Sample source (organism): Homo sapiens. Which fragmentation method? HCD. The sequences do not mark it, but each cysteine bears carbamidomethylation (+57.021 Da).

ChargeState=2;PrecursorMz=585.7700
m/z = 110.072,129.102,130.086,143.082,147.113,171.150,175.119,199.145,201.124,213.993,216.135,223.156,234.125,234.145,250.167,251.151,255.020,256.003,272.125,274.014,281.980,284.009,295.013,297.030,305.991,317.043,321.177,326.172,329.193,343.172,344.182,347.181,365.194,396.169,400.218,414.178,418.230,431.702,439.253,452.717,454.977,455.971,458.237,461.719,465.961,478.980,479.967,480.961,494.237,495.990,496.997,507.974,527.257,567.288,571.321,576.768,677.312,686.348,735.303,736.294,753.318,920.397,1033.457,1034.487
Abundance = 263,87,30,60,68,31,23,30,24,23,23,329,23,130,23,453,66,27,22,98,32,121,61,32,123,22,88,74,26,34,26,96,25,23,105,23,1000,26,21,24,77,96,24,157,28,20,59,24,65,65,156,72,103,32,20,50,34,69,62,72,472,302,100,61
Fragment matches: {"147.113": "y1", "234.145": "y2", "321.177": "y3", "418.230": "y4", "677.312": "y7", "920.397": "y9", "251.151": "b2", "365.194": "b3", "494.237": "b4", "753.318": "b7", "129.102": "y1-18", "130.086": "y1-17", "216.135": "y2-18", "400.218": "y4-18", "347.181": "b3-18", "735.303": "b7-18", "736.294": "b7-17", "223.156": "a2", "576.768": "prec-18^2", "272.125": "int(PSS)", "110.072": "imm. H"}
Rank 1: HLNESGDPSSK, 90%
Modified residues: none; Elemental formula: C47H75N15O20; Theoretical neutral mass: 1169.5313 Da; Precursor error: -5.0 ppm; Explained intensity: 63%